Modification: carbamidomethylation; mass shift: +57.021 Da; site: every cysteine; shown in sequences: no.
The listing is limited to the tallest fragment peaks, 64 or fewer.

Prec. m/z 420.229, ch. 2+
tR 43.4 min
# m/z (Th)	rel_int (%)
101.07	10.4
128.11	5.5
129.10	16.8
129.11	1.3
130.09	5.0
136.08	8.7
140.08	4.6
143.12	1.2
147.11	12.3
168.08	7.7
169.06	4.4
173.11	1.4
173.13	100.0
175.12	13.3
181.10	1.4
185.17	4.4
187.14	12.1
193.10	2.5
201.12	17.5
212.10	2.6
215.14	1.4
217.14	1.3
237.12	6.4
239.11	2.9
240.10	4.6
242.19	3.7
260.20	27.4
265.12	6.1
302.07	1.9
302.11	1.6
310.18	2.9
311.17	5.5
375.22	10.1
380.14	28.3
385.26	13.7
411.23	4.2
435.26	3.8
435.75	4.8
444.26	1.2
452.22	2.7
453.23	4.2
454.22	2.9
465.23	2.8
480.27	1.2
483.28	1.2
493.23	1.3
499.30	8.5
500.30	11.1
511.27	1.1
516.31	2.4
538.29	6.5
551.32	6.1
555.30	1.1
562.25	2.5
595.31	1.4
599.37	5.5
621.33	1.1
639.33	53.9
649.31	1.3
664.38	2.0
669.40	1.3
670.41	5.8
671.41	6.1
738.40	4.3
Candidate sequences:
1) TVTYDLK 99%
Modified residues: none; Matched intensity: 64%; Observed mass: 838.443 Da
Annotated peaks: y1-H2O at 129.10, y1-NH3 at 130.09, immonium Y at 136.08, y1 at 147.11, a2 at 173.13, b2 at 201.12, int(TY-CO) at 237.12, y2-H2O at 242.19, y2 at 260.20, int(TY) at 265.12, y5-H2O++ at 311.17, y3 at 375.22, int(TYD) at 380.14, precursor-H2O++ at 411.23, b4 at 465.23, int(TYDL) at 493.23, y4 at 538.29, b5-H2O at 562.25, y5-H2O at 621.33, y5 at 639.33, y6 at 738.40

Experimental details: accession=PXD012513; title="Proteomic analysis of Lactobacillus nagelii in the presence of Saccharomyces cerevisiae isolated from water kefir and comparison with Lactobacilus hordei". Digestion enzyme: trypsin. Note that the data were acquired on Q Exactive HF with HCD fragmentation.